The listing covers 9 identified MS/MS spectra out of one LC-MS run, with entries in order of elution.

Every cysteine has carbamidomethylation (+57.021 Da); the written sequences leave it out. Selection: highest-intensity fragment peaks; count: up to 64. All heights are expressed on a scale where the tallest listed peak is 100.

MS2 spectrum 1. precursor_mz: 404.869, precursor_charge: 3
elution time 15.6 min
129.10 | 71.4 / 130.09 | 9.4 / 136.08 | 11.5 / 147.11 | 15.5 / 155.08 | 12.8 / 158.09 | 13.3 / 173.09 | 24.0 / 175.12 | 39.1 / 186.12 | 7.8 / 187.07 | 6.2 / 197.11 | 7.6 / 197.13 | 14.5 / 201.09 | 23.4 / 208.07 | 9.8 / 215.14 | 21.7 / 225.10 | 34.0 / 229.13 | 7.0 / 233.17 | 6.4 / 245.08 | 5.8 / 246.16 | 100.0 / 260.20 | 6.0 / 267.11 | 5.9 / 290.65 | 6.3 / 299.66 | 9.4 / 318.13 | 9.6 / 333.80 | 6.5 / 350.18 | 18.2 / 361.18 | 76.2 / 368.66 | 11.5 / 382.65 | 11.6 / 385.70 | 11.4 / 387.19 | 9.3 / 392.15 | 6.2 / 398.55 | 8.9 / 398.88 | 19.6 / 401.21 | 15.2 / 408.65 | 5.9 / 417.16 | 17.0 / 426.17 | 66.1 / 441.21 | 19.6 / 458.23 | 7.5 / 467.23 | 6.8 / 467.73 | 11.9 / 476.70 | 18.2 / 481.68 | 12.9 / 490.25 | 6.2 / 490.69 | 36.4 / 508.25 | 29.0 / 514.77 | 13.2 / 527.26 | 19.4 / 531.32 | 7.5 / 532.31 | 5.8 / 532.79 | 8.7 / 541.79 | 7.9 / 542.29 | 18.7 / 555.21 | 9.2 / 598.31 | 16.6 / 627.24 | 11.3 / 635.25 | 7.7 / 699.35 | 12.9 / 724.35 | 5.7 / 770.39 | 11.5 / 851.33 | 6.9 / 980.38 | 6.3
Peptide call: ELAEATASQHR
P(correct): 99%
Modified residues: none | Formula: C49H81N17O19 | Cleavages seen: 6 of 10
Annotated peaks: [(175.12, "y1"), (527.26, "y4"), (598.31, "y5"), (299.66, "y5++"), (699.35, "y6"), (350.18, "y6++"), (770.39, "y7"), (385.70, "y7++"), (542.29, "y10++"), (158.09, "y1-NH3"), (290.65, "y5-H2O++"), (441.21, "y8-H2O++"), (215.14, "a2")]

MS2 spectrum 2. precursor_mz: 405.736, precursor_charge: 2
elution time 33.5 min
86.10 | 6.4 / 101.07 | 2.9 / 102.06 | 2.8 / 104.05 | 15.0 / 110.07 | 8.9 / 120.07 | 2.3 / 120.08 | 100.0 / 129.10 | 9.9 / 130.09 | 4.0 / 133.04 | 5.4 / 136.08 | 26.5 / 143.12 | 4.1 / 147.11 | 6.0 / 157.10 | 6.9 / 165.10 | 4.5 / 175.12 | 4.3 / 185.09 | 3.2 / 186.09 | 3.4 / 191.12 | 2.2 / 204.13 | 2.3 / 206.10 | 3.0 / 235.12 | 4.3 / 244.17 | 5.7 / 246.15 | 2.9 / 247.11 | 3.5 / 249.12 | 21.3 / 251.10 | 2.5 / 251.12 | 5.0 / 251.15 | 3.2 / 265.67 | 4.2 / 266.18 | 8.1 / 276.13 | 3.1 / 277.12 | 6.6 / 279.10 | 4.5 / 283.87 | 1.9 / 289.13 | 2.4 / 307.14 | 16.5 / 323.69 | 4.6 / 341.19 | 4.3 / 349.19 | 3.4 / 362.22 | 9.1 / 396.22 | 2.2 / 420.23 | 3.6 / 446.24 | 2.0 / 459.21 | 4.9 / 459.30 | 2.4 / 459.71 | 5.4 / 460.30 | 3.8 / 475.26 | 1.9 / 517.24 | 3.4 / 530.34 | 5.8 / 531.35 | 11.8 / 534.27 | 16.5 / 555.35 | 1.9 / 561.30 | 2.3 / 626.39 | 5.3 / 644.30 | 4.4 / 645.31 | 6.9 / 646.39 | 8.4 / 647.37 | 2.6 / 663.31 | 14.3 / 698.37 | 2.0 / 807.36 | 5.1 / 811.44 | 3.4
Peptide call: SPATPLPK
P(correct): 90%
Modified residues: none | Formula: C37H63N9O11 | Cleavages seen: 5 of 7
Annotated peaks: [(147.11, "y1"), (244.17, "y2"), (555.35, "y5"), (626.39, "y6"), (362.22, "y7++"), (185.09, "b2"), (129.10, "y1-H2O"), (130.09, "y1-NH3"), (157.10, "a2"), (86.10, "imm(L/I)")]

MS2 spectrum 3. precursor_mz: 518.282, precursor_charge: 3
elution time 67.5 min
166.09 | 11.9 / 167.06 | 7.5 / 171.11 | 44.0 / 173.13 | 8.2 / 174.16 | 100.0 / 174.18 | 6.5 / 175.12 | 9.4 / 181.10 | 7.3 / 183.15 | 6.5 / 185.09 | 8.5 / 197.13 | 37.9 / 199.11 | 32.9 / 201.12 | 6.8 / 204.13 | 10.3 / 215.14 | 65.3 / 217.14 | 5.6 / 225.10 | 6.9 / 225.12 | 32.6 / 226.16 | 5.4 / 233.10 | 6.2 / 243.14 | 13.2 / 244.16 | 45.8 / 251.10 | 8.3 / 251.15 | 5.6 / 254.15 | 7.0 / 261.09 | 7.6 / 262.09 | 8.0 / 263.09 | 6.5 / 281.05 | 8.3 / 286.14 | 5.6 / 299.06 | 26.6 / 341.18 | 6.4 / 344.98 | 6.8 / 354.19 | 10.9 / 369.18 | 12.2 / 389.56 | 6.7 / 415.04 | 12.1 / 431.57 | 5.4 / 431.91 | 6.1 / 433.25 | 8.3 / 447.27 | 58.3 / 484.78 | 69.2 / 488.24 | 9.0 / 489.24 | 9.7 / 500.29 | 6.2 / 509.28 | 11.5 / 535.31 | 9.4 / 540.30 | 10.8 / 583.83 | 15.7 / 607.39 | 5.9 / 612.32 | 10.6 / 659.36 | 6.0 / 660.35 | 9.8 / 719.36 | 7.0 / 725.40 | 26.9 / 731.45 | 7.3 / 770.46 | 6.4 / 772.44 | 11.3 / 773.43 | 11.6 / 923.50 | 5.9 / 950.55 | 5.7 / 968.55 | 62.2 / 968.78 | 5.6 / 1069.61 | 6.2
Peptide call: ELGSPTPTYHLLPK
P(correct): 99%
Modified residues: none | Formula: C72H113N17O21 | Cleavages seen: 7 of 13
Annotated peaks: [(244.16, "y2"), (607.39, "y5"), (770.46, "y6"), (968.55, "y8"), (484.78, "y8++"), (1069.61, "y9"), (535.31, "y9++"), (583.83, "y10++"), (243.14, "b2"), (226.16, "y2-H2O"), (950.55, "y8-H2O"), (225.12, "b2-H2O"), (369.18, "b4-H2O"), (215.14, "a2"), (286.14, "internal SPT"), (725.40, "internal PTYHLL")]

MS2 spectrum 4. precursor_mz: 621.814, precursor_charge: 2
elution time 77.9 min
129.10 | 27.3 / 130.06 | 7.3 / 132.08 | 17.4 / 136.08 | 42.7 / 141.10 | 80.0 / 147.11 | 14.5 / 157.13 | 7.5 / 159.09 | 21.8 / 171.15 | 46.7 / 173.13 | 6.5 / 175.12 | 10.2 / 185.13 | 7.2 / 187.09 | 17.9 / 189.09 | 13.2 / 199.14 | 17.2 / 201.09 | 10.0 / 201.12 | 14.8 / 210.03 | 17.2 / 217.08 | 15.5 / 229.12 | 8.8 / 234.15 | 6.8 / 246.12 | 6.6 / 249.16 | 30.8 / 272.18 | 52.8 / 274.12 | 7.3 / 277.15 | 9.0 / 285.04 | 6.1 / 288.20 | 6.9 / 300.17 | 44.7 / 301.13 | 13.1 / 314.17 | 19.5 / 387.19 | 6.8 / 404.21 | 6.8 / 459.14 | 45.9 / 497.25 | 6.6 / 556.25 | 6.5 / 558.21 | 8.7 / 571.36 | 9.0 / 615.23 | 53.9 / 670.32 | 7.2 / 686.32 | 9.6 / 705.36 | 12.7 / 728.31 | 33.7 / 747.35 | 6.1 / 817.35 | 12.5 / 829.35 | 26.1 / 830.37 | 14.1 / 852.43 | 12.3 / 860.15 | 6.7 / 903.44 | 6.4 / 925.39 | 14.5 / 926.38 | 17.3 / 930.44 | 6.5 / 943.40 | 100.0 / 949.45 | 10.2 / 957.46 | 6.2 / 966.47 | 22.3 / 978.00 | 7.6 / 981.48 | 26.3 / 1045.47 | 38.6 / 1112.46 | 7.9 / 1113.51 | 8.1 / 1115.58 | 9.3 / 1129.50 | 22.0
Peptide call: IYNFGMIQEK
P(correct): 90%
Modified residues: none | Formula: C57H87N13O16S | Cleavages seen: 5 of 9
Annotated peaks: [(147.11, "y1"), (404.21, "y3"), (705.36, "y6"), (852.43, "y7"), (966.47, "y8"), (277.15, "b2"), (129.10, "y1-H2O"), (249.16, "a2"), (136.08, "imm(Y)")]

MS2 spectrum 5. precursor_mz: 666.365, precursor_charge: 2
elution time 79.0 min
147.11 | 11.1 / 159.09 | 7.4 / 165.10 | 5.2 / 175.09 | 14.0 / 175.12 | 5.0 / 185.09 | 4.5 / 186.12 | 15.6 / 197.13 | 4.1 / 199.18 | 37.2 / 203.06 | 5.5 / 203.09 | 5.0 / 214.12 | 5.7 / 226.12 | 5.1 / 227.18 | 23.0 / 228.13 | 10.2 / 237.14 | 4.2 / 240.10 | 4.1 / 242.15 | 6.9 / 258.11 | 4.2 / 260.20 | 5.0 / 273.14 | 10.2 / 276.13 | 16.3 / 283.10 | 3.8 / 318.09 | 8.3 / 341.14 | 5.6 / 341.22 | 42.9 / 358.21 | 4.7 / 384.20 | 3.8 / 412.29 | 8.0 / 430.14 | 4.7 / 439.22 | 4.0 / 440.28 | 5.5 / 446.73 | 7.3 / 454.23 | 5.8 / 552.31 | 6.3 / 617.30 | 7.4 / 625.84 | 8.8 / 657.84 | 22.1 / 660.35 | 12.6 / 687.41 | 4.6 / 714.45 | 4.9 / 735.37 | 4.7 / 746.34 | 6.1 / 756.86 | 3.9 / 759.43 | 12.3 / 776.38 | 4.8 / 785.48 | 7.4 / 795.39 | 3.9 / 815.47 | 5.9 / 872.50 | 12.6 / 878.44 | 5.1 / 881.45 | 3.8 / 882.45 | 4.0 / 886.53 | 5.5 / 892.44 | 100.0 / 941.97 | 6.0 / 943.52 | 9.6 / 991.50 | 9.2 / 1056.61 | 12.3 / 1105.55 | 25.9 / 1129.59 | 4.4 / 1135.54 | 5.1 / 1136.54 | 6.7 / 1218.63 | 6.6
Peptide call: ILNVPQDLYEK
P(correct): 99%
Modified residues: none | Formula: C61H98N14O19 | Cleavages seen: 8 of 10
Annotated peaks: [(147.11, "y1"), (439.22, "y3"), (552.31, "y4"), (795.39, "y6"), (892.44, "y7"), (446.73, "y7++"), (991.50, "y8"), (1105.55, "y9"), (1218.63, "y10"), (227.18, "b2"), (341.22, "b3"), (440.28, "b4"), (199.18, "a2"), (412.29, "a4"), (657.84, "precursor-NH3++"), (186.12, "internal NV-CO"), (197.13, "internal VP"), (214.12, "internal NV"), (226.12, "internal PQ"), (228.13, "internal LN"), (341.14, "internal PQD"), (454.23, "internal PQDL")]

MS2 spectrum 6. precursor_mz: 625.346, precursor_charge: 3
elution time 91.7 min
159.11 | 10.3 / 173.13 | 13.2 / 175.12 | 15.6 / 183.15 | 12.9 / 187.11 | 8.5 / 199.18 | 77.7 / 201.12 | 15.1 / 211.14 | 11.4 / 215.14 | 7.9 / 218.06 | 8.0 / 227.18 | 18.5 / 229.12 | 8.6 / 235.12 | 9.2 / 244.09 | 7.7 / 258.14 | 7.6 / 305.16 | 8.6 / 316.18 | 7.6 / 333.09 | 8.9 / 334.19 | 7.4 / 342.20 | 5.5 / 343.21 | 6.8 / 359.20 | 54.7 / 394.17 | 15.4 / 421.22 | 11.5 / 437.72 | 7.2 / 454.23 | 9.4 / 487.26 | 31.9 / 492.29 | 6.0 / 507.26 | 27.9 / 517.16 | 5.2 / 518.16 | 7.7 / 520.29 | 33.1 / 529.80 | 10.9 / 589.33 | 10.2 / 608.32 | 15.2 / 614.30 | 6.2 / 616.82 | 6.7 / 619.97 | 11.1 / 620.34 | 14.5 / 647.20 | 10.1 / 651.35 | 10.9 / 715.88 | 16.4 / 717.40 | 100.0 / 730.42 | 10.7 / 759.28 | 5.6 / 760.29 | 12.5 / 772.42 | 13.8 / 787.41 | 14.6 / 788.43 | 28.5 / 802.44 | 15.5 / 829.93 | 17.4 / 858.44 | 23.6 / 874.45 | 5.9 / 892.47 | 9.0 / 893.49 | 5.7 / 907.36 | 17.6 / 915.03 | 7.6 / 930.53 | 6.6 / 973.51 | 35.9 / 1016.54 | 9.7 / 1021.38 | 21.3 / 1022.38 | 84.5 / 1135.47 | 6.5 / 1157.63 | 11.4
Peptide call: VSPHVPLQDLAPIICSK
P(correct): 99%
Modified residues: only the fixed ones | Formula: C84H140N22O24S | Cleavages seen: 10 of 16
Annotated peaks: [(507.26, "y4"), (620.34, "y5"), (717.40, "y6"), (359.20, "y6++"), (788.43, "y7"), (1016.54, "y9"), (187.11, "b2"), (421.22, "b4"), (520.29, "b5"), (730.42, "b7"), (973.51, "b9"), (487.26, "b9++"), (1157.63, "b11"), (159.11, "a2"), (492.29, "a5"), (334.19, "internal PHV"), (454.23, "internal PLQD")]

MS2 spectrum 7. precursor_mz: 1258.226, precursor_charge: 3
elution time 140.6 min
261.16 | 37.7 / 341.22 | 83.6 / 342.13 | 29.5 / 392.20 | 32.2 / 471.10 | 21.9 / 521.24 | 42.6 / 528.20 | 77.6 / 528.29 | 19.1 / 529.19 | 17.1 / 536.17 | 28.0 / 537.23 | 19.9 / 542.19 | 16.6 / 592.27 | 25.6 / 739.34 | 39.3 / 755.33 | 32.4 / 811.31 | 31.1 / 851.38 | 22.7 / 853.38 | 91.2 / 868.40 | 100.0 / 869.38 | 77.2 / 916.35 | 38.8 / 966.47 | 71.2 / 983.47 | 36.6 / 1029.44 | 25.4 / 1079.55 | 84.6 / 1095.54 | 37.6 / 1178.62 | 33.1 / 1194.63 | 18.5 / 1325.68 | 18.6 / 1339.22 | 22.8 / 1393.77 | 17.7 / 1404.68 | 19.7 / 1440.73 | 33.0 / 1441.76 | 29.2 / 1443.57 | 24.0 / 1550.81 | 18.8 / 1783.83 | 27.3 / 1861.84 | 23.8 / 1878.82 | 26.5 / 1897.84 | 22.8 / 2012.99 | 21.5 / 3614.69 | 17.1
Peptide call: NILPDEGEPADEETTGDISDSM[Oxidation]DFVLLNFAEMNK
P(correct): 90%
Modified residues: oxidation on M22 | Formula: C160H246N38O63S2 | Cleavages seen: 13 of 33
Annotated peaks: [(261.16, "y2"), (392.20, "y3"), (521.24, "y4"), (592.27, "y5"), (739.34, "y6"), (853.38, "y7"), (966.47, "y8"), (1079.55, "y9"), (1178.62, "y10"), (1325.68, "y11"), (1440.73, "y12"), (341.22, "b3"), (868.40, "b8"), (851.38, "b8-NH3"), (1878.82, "b18-H2O"), (342.13, "internal PDE")]

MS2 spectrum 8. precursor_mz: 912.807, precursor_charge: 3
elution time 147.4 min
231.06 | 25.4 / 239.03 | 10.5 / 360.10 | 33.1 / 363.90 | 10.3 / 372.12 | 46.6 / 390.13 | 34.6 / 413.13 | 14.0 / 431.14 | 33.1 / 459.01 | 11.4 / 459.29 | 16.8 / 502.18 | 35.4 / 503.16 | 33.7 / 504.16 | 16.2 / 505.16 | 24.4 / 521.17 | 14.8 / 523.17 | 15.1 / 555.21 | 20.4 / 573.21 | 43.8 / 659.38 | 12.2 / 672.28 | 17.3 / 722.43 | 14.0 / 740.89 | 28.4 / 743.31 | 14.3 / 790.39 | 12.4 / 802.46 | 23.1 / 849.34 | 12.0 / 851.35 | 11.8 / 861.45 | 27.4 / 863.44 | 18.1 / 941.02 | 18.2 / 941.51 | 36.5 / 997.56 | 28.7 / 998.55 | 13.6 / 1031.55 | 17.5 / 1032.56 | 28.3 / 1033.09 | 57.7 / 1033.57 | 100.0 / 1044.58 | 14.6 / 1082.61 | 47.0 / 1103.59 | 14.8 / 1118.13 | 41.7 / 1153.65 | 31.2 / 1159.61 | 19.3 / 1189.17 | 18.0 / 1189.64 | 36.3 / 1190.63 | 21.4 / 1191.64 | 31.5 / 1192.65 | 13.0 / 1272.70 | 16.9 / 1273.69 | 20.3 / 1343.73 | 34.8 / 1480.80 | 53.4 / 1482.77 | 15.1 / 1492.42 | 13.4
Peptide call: DDEAAAVALSSLIHALDELNMVAIVR
P(correct): 99%
Modified residues: none | Formula: C118H198N32O40S | Cleavages seen: 14 of 25
Annotated peaks: [(802.46, "y7"), (1044.58, "y9"), (1159.61, "y10"), (1272.70, "y11"), (1343.73, "y12"), (1480.80, "y13"), (740.89, "y13++"), (941.02, "y17++"), (997.56, "y18++"), (1033.09, "y19++"), (1082.61, "y20++"), (1118.13, "y21++"), (1153.65, "y22++"), (1189.17, "y23++"), (231.06, "b2"), (360.10, "b3"), (431.14, "b4"), (502.18, "b5"), (573.21, "b6"), (672.28, "b7"), (743.31, "b8"), (413.13, "b4-H2O"), (555.21, "b6-H2O"), (941.51, "y17++ 13C"), (1273.69, "y11 13C")]

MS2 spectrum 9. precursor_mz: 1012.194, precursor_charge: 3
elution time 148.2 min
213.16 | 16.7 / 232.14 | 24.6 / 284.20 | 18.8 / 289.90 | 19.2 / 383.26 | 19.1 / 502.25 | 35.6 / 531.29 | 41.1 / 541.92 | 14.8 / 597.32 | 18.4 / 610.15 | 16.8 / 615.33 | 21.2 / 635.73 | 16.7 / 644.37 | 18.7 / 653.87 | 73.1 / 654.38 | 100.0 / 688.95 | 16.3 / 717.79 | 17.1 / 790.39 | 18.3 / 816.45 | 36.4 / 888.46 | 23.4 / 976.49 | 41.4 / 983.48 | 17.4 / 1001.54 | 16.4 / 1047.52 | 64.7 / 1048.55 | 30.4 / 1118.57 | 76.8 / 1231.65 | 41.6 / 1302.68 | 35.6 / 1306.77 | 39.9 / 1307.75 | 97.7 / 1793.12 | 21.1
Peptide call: SATEIIGSFLDSTSPLLAIAACTALGEIGR
P(correct): 90%
Modified residues: only the fixed ones | Formula: C132H220N34O45S | Cleavages seen: 11 of 29
Annotated peaks: [(232.14, "y2"), (531.29, "y5"), (644.37, "y6"), (816.45, "y8"), (976.49, "y9"), (1047.52, "y10"), (1118.57, "y11"), (1231.65, "y12"), (1302.68, "y13"), (502.25, "b5"), (615.33, "b6"), (597.32, "b6-H2O"), (1001.54, "b10-H2O"), (284.20, "internal IIG")]

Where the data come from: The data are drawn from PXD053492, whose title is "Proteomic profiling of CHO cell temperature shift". The analysed material came from Cricetulus griseus. Digestion of the proteins employed trypsin. Instrument used: Orbitrap Eclipse. Fragmentation used: HCD.